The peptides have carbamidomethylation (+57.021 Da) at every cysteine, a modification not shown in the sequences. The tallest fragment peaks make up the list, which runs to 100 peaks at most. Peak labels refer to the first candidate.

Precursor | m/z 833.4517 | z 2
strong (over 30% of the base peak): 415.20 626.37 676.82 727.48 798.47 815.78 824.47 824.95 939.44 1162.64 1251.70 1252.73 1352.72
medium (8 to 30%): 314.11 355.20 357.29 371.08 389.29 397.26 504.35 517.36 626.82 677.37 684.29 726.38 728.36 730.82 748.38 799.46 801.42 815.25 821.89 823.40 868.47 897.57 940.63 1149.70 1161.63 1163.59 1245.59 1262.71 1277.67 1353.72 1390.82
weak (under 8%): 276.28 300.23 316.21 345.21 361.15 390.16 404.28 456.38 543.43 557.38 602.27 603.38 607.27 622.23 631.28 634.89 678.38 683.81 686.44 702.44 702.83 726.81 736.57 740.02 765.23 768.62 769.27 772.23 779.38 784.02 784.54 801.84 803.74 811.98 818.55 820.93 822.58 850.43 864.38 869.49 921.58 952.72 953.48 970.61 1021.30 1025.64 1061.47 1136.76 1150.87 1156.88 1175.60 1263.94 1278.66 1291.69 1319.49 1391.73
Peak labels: y2 276.28, y3 404.28, y4 517.36, y6 727.48, y7 798.47, y8 897.57, y9 1025.64, y11 1251.70, y11^2+ 626.37, y12 1352.72, y12^2+ 676.82, y13^2+ 726.38, b3 314.11, b4 415.20, b8 868.47, b9 939.44, b11 1149.70, b12 1262.71, b13 1390.82, y9-18^2+ 504.35, b4-18 397.26, b8-18 850.43, b12-17 1245.59, p-18^2+ 824.47, y6 iso1 728.36, y7 iso1 799.46, b8 iso1 869.49, b9 iso1 940.63, b11 iso1 1150.87, y11 iso1 1252.73, y12 iso1 1353.72, b13 iso1 1391.73
Candidate peptides:
1) DVVTPEQVAPILQEK 99%
PTMs: none | Chemical formula: C74H124N18O25 | Intensity explained: 51% | Cleavages seen: 10 of 14 | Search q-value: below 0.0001 | Organism: Prymnesium parvum | Residues whose order the peaks leave open: D1-V2, P5-E6, P10-I11, E14-K15

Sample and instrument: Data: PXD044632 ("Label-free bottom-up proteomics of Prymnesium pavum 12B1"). Sample species: Prymnesium parvum. Sample conditions: strain: 12B1; material: lyophilized cell pellet; extract: tryptic peptides (urea/SDS lysate). Protease used: trypsin. Recorded with CID fragmentation (instrument: Orbitrap Fusion). MS2 resolution: low (0.5 m/z tolerance).